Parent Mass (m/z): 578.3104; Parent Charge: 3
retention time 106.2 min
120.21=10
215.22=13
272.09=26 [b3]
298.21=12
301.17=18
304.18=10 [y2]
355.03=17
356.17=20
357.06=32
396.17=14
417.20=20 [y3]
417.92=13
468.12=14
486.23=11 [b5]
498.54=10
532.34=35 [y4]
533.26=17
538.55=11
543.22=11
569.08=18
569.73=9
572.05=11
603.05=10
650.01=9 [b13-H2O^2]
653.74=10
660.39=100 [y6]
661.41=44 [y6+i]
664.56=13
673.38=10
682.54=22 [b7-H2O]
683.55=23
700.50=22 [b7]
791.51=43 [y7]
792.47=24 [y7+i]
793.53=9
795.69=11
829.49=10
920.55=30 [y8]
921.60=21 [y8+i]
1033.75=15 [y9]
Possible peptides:
- TGLITTLIEMGADIER	confident
Mods: none
Calculated monoisotopic mass: 1731.9077 Da
Precursor error: +1.0 ppm
Explained intensity: 56%
Bond coverage: 9 of 15
Source protein: 3-phosphoshikimate 1-carboxyvinyltransferase (aroA, B7KZL6)
Organism: Methylorubrum extorquens
Measured neutral mass: 1731.909 Da
Stretches of unproven order: T1-L3, I4-T5, T6-L7, G11-A12, E15-R16

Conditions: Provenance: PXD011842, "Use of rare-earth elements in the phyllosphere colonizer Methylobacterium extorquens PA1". The sample was prepared from Methylorubrum extorquens PA1. Conditions of this sample: strain: PA1; material: bacterial cells. Protein cleavage by trypsin. MS/MS on Orbitrap Fusion, fragmentation by HCD. Fragment masses are of low resolution, good to about 0.5 m/z.